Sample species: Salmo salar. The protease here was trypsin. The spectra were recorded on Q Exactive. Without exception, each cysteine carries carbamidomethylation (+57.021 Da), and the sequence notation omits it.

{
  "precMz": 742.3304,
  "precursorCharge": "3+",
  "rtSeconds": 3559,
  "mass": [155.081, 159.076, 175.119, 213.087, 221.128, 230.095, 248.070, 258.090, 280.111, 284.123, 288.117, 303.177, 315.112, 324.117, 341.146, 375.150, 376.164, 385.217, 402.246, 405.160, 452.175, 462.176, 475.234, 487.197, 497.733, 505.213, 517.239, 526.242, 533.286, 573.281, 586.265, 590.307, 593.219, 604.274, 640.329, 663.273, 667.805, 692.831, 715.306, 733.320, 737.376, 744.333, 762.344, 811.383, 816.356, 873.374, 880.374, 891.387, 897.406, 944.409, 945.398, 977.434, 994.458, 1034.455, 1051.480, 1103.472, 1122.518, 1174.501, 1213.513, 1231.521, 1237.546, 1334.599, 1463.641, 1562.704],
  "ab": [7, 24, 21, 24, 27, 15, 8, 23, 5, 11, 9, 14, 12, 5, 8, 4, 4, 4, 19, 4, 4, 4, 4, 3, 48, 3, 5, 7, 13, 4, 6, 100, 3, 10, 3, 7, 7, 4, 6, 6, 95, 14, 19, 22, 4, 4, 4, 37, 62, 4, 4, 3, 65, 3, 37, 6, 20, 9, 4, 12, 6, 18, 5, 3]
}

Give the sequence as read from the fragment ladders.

Precursor record: m/z 742.3304 | charge 3+ | neutral mass 2223.969 Da.

Here is the y series, read from the C-terminus and starting from water plus a proton (19.018):
y1 175.119: +156.101 = R
y2 303.177: +128.058 = Q
y3 402.246: +99.069 = V
y4 533.286: +131.040 = M
y5 590.307: +57.021 = G
y6 737.376: +147.069 = F
y7 897.406: +160.030 = C(+57.02)
y8 994.458: +97.052 = P
y9 1051.480: +57.022 = G
y10 1122.518: +71.038 = A
y11 1237.546: +115.028 = D
y12 1334.599: +97.053 = P
y13 1463.641: +129.042 = E
y14 1562.704: +99.063 = V
Last y ion to MH+: 662.27 = a gap, not read here

b ions: N-terminus first, starting mass one proton (1.007):
b2 159.076: +158.069 = tentatively A + S, or G + T, order unknown
b3 288.117: +129.041 = E
b4 375.150: +87.033 = S
b6 663.273: +288.123 = tentatively C(+57.02) + K, order unknown
b7 762.344: +99.071 = V
b8 891.387: +129.043 = E
b10 1103.472: +212.085 = tentatively D + P, order unknown
b11 1174.501: +71.029 = A
b12 1231.521: +57.020 = G

These singly charged ions give only part of the sequence: [158.069]ES[288.123]VEPDAGPCFGMVQR.

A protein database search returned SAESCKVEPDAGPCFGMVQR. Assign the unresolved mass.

SA accounts for the 158.069 gap (calc. 158.069).
C[Carbamidomethyl]K accounts for the 288.123 gap (calc. 288.126).
Its calculated mass is 2223.971 Da, and the precursor gives 2223.969.

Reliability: 0.99
Annotation:
- 155.081: internal GP
- 159.076: b(2)
- 175.119: y(1)
- 213.087: internal PD
- 230.095: internal PC-CO
- 248.070: internal SC
- 258.090: internal PC
- 284.123: internal PDA
- 288.117: b(3)
- 303.177: y(2)
- 315.112: internal GPC
- 341.146: internal PDAG
- 375.150: b(4)
- 376.164: internal SCK
- 385.217: y(3)-NH3
- 402.246: y(3)
- 405.160: internal PCF
- 475.234: internal SCKV
- 497.733: y(8)++
- 526.242: y(9)++
- 533.286: y(4)
- 573.281: y(5)-NH3
- 590.307: y(5)
- 593.219: internal PCFGM
- 663.273: b(6)
- 667.805: y(12)++
- 737.376: y(6)
- 744.333: b(7)-H2O
- 762.344: b(7)
- 873.374: b(8)-H2O
- 880.374: y(7)-NH3
- 891.387: b(8)
- 897.406: y(7)
- 977.434: y(8)-NH3
- 994.458: y(8)
- 1034.455: y(9)-NH3
- 1051.480: y(9)
- 1103.472: b(10)
- 1122.518: y(10)
- 1174.501: b(11)
- 1213.513: b(12)-H2O
- 1231.521: b(12)
- 1237.546: y(11)
- 1334.599: y(12)
- 1463.641: y(13)
- 1562.704: y(14)